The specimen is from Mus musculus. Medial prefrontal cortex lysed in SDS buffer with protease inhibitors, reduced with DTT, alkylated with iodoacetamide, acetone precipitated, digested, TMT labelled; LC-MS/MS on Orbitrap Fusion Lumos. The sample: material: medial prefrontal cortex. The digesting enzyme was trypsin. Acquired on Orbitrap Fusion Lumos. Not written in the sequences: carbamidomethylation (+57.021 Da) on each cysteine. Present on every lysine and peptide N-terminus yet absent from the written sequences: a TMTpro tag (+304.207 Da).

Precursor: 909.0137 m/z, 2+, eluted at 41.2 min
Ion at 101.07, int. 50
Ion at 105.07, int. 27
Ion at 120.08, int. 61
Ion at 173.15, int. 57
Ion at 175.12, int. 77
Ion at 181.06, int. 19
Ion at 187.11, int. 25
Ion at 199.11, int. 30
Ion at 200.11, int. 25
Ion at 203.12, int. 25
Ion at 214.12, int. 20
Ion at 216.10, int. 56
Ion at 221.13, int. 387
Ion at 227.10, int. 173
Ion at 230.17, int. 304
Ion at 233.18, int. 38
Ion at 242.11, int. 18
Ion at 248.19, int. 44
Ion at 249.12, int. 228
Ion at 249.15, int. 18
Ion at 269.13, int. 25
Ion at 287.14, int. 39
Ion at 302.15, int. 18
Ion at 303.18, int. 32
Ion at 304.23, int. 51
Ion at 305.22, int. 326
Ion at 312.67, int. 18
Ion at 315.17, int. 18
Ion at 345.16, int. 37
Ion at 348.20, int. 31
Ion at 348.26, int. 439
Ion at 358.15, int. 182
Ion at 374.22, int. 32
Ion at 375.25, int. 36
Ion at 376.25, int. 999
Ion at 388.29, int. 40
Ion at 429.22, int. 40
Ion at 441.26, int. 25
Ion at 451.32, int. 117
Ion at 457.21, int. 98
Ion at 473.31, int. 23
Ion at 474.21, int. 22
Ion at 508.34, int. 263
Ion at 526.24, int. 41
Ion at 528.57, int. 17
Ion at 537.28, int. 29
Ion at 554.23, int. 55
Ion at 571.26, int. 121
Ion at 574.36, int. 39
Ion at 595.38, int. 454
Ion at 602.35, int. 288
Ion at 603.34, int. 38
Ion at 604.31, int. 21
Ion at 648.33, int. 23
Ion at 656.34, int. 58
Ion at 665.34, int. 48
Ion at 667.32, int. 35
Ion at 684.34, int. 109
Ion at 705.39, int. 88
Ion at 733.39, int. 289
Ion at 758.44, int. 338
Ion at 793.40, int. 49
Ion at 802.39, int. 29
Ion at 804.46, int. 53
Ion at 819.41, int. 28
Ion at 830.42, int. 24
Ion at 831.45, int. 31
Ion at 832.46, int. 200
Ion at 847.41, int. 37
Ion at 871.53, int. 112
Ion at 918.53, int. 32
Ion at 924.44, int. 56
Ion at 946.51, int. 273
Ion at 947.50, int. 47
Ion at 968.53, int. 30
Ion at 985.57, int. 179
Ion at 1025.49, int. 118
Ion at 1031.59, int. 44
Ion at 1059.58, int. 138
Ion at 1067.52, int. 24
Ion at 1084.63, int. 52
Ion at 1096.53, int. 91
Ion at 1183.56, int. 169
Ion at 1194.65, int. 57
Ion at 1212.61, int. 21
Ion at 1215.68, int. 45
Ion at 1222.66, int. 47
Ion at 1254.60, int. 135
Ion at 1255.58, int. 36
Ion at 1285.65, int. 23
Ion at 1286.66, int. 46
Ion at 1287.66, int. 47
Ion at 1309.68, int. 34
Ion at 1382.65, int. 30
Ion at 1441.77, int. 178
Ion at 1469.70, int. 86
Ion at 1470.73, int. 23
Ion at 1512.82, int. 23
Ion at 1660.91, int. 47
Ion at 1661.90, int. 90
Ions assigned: 451.32: y1+ +K, 508.34: y2+ +G, 595.38: y3+ +S, 758.44: y4+ +Y, 871.53: y5+ +L, 985.57: y6+ +N, 1084.63: y7+ +V, 1215.68: y8+ +M, 1441.77: y10+ +PE, 376.25: b1+ +A, 473.31: b2+ +P, 602.35: b3+ +E, 733.39: b4+ +M, 832.46: b5+ +V, 946.51: b6+ +N, 1059.58: b7+ +L, 1222.66: b8+ +Y, 1309.68: b9+ +S, 968.53: y6-NH3+, 348.26: a1+, 574.36: a3+, 705.39: a4+, 804.46: a5+, 1031.59: a7+, 199.11: int. PE-CO, 214.12: int. VN, 227.10: int. PE, 345.16: int. MVN, 358.15: int. PEM, 457.21: int. PEMV, 571.26: int. PEMVN, 684.34: int. PEMVNL, 305.22: cleaved tag
Possible peptides:
  APEMVNLYSGK - 99%
Molecular formula: C69[13C]14H135N15[15N]4O23S | Mass error: +4.3 ppm | Cleavages seen: 10 of 10 | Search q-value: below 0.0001 | Species: Mus musculus